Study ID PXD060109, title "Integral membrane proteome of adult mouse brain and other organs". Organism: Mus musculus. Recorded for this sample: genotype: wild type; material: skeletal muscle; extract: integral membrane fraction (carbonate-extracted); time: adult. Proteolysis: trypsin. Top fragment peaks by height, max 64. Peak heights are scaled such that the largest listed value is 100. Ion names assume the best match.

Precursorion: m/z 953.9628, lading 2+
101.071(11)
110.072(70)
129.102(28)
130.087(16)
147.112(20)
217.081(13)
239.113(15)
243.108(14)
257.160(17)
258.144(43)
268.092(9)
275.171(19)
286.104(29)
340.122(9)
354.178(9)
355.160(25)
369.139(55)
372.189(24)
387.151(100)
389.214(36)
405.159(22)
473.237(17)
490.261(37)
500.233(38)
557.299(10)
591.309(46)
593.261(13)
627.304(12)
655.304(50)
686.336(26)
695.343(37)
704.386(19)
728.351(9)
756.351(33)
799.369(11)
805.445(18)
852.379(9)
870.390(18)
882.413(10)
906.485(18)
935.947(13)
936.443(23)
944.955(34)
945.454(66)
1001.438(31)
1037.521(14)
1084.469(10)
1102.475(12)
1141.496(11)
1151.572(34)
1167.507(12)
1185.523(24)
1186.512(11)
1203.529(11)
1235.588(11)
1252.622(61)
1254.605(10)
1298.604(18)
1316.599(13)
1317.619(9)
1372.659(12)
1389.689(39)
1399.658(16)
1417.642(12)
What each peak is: 101.071 (Q immonium); 110.072 (H immonium); 129.102 (y(1)-H2O); 130.087 (y(1)-NH3); 147.112 (y(1)); 217.081 (b(2)); 239.113 (int HT); 243.108 (int NQ); 257.160 (y(2)-H2O); 258.144 (y(2)-NH3); 275.171 (y(2)); 286.104 (b(3)-H2O); 372.189 (y(3)-NH3); 387.151 (b(4)-H2O); 389.214 (y(3)); 405.159 (b(4)); 473.237 (y(4)-NH3); 490.261 (y(4)); 500.233 (b(5)-H2O); 591.309 (y(5)); 593.261 (b(11)-H2O++); 655.304 (b(6)); 686.336 (y(12)-H2O++); 695.343 (y(12)++); 704.386 (y(6)); 728.351 (a(7)); 756.351 (b(7)); 805.445 (y(7)); 852.379 (b(8)-H2O); 870.390 (b(8)); 906.485 (y(8)); 944.955 (parent-H2O++); 945.454 (parent-NH3++); 1001.438 (b(9)); 1037.521 (y(9)); 1084.469 (b(10)-H2O); 1102.475 (b(10)); 1151.572 (y(10)); 1185.523 (b(11)-H2O); 1186.512 (b(11)-NH3); 1203.529 (b(11)); 1235.588 (y(11)-NH3); 1252.622 (y(11)); 1298.604 (b(12)-H2O); 1316.599 (b(12)); 1372.659 (y(12)-NH3); 1389.689 (y(12)); 1399.658 (b(13)-H2O); 1417.642 (b(13))
Proposed sequence: (fo)-STSTLHTNMTTLTTNQK - 35%; else S(fo)TSTLHTNMTTLTTNQK - 30%; else ST(fo)STLHTNMTTLTTNQK - 20%
The peaks do not settle the modification site.
Measured neutral mass: 1905.911 Da